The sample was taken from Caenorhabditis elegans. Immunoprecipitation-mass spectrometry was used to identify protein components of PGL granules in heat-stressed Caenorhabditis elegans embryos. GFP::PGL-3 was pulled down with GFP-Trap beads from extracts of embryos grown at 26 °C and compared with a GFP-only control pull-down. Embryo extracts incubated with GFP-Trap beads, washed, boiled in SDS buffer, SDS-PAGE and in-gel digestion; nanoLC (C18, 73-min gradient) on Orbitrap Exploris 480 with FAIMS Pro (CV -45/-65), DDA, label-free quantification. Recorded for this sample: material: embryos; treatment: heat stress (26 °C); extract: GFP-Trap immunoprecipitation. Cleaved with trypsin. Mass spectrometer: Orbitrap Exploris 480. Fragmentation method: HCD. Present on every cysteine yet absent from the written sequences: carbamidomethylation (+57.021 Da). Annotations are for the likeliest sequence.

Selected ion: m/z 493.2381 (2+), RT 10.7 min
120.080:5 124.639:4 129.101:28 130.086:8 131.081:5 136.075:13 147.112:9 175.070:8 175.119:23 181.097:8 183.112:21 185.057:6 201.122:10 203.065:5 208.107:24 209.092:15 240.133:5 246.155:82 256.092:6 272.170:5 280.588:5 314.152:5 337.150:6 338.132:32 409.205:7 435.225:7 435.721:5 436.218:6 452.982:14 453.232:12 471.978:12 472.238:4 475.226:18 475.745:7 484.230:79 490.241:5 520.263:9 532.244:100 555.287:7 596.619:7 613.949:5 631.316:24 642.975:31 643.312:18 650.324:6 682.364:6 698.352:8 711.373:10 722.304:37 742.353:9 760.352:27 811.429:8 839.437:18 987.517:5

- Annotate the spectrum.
  175.119 is y1; 208.107 is b2-H2O; 209.092 is b2-NH3; 246.155 is y2; 337.150 is b3-H2O; 338.132 is b3-NH3; 436.218 is b4-H2O; 475.226 is y5; 484.230 is precursor-H2O^2+; 532.244 is y6; 631.316 is y7; 722.304 is b8-H2O; 742.353 is y8-H2O; 760.352 is y8

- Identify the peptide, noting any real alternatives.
  QPEVGGGDAR
Reliability: 99%

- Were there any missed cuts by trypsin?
  Zero missed sites.

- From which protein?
  Spliceosome RNA helicase DDX39B homolog (hel-1, Q18212), residues 20 to 29.

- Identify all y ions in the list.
  y1, y2, y5, y6, y7 and y8.

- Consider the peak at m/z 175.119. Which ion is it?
  The ion at m/z 175.119 is y1, corresponding to the last residue (R), charge 1+.